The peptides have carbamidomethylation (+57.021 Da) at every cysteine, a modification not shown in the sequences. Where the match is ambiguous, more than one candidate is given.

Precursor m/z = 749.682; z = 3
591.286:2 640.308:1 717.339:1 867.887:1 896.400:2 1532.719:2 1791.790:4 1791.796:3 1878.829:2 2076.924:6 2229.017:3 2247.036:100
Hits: {"GLGDLGSDHVDGRPDEEEPRP": "strong"}
Modifications: none; Formula: C92H143N29O37; Theoretical neutral mass: 2246.0200 Da; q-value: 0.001
Peak assignments:
y10++: 591.286
b13++: 640.308
y15++: 867.887
y16++: 896.400
y13: 1532.719
y16: 1791.790
b18: 1878.829
y19: 2076.924
p: 2247.036

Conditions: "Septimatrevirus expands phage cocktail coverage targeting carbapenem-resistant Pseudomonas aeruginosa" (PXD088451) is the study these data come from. Cleaved with trypsin. The instrument used was timsTOF HT.